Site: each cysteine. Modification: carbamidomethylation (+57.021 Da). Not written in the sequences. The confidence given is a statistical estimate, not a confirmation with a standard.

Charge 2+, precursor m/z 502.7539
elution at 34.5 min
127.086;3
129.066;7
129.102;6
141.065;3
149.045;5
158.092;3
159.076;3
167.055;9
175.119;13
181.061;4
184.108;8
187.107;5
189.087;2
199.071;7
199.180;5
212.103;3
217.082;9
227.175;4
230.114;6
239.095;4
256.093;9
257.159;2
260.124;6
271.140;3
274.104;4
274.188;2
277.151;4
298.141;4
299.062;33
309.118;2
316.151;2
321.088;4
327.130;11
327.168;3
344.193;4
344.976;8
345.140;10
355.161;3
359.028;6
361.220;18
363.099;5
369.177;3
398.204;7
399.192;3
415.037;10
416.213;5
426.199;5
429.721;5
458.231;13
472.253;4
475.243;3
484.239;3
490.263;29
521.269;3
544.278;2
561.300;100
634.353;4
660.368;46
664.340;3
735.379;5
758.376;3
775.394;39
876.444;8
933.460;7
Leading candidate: AGTDVAESVR
Probability: 0.99
PTMs: none
Formula: C40H69N13O17
Precursor mass error: -0.2 ppm
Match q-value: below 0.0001
Species: Mycobacterium tuberculosis
Observed mass: 1003.493 Da
Residues whose order the peaks leave open: none
Identified fragments:
127.086;3 unassigned
129.066;7 b2
129.102;6 unassigned
141.065;3 internal GT-H2O
149.045;5 unassigned
158.092;3 y1-NH3
159.076;3 internal GT
167.055;9 unassigned
175.119;13 y1
181.061;4 unassigned
184.108;8 unassigned
187.107;5 internal SV
189.087;2 internal TD-CO
199.071;7 internal TD-H2O
199.180;5 unassigned
212.103;3 b3-H2O
217.082;9 internal TD
227.175;4 unassigned
230.114;6 b3
239.095;4 unassigned
256.093;9 internal GTD-H2O
257.159;2 y2-NH3
260.124;6 unassigned
271.140;3 unassigned
274.104;4 internal GTD
274.188;2 y2
277.151;4 unassigned
298.141;4 internal TDV-H2O
299.062;33 unassigned
309.118;2 unassigned
316.151;2 internal TDV
321.088;4 unassigned
327.130;11 b4-H2O
327.168;3 unassigned
344.193;4 y3-NH3
344.976;8 unassigned
345.140;10 b4
355.161;3 unassigned
359.028;6 unassigned
361.220;18 y3
363.099;5 unassigned
369.177;3 unassigned
398.204;7 unassigned
399.192;3 unassigned
415.037;10 unassigned
416.213;5 unassigned
426.199;5 b5-H2O
429.721;5 y8-H2O²⁺
458.231;13 y9-H2O²⁺
472.253;4 y4-H2O
475.243;3 unassigned
484.239;3 unassigned
490.263;29 y4
521.269;3 unassigned
544.278;2 y5-NH3
561.300;100 y5
634.353;4 unassigned
660.368;46 y6
664.340;3 unassigned
735.379;5 unassigned
758.376;3 unassigned
775.394;39 y7
876.444;8 y8
933.460;7 y9

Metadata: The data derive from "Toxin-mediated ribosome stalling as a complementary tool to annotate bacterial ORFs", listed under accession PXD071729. The biological source of the sample is Mycobacterium tuberculosis H37Rv. Proteins were proteolysed with trypsin. Spectrometer: Orbitrap Eclipse.